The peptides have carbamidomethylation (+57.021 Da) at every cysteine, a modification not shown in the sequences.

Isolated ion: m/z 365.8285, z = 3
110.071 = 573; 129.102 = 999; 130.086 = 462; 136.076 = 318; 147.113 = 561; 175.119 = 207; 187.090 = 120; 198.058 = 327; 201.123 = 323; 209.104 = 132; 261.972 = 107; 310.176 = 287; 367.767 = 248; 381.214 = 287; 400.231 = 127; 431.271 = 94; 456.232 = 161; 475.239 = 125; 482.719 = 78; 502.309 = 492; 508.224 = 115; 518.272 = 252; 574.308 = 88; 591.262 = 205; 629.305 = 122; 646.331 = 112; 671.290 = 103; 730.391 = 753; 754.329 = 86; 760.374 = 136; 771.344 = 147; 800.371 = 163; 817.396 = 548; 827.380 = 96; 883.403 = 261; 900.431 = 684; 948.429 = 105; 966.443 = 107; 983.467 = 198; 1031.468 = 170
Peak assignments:
147.113,y1
310.176,y2
381.214,y3
518.272,y4
646.331,y5
760.374,y6
817.396,y7
482.719,y8^2
129.102,y1-18
130.086,y1-17
629.305,y5-17
800.371,y7-17
900.431,y8-64
110.071,imm. H
136.076,imm. Y
First choice: MM[+15.9949]GNQHAYK (likely); M[+15.9949]MGNQHAYK (unlikely)
Same sequence; the site is what is uncertain.

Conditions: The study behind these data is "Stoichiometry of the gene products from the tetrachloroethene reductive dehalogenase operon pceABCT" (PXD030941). Proteolysis was carried out with trypsin. Which instrument? Orbitrap Exploris 480.